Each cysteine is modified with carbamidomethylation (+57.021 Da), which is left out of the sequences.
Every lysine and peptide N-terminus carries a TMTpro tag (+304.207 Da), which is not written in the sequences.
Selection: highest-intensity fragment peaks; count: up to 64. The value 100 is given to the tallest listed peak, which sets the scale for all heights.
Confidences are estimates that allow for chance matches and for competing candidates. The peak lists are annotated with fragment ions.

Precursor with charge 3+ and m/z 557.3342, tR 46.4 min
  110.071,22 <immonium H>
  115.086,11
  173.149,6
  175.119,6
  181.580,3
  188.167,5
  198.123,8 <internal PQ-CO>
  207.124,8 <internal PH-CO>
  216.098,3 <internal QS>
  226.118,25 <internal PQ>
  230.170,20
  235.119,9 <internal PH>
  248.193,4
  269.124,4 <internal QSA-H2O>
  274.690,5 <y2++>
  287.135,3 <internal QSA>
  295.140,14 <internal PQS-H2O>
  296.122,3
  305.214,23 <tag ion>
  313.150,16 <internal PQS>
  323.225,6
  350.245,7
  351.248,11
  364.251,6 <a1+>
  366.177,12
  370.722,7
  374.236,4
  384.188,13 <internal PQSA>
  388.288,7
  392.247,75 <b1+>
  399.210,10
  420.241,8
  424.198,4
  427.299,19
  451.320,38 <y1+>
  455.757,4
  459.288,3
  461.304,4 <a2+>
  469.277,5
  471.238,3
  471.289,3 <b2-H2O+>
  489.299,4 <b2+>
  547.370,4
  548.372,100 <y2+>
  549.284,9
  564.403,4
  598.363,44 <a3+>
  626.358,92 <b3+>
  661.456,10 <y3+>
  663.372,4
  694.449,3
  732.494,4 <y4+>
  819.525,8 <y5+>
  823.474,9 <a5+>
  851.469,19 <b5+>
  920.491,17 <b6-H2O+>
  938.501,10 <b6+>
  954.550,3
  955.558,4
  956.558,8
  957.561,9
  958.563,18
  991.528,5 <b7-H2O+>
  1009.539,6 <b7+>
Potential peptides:
1) SPHPQSALPK, probability 99%
Formula: C63[13C]14H126N16[15N]4O20; Error: -0.0 ppm; Explained intensity: 72%; Bonds covered: 8 of 9; From protein: Myb-binding protein 1A (Mybbp1a, Q7TPV4); Protein positions: 1303-1312; Measured neutral mass: 1668.981 Da

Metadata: The sample under study is from Mus musculus. Conditions of this sample: material: chondrocytes; extract: total protein (unenriched); fraction: 08. Cleavage enzyme: trypsin. Which instrument? Orbitrap Fusion Lumos.